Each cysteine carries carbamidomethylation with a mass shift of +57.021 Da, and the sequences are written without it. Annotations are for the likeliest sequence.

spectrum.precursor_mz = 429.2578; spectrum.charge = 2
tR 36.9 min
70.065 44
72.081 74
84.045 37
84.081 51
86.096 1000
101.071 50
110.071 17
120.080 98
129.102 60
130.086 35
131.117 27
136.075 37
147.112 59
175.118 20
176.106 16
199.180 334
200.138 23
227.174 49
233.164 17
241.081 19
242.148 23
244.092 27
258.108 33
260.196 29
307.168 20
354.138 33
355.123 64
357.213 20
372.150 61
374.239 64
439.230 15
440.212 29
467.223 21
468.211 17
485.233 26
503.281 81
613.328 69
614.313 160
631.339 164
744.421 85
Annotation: Imm-E-H2O at 84.045 | Imm-K-NH3 at 84.081 | Imm-L/I at 86.096 | Imm-Q at 101.071 | y1-H2O at 129.102 | y1-NH3 at 130.086 | y1 at 147.112 | a2 at 199.180 | b2 at 227.174 | int LQ at 242.148 | int EN at 244.092 | int QE at 258.108 | y2 at 260.196 | y5-H2O++ at 307.168 | int QEN-H2O at 354.138 | y3-NH3 at 357.213 | int QEN at 372.150 | y3 at 374.239 | int LQEN at 485.233 | y4 at 503.281 | y5-H2O at 613.328 | y5-NH3 at 614.313 | y5 at 631.339 | y6 at 744.421
Best match: LLQENIK
Certainty: 0.99
Next best: none in contention
Modifications: none; Elemental formula: C38H68N10O12; Explained intensity: 83%; From protein: Tetraspanin (MEDL_65061, A0A8S3V7D8); Stretches of unproven order: none

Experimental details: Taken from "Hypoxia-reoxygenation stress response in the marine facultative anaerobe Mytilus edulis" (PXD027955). Species sampled: Mytilus edulis. The protease used was trypsin. Instrument | Q Exactive.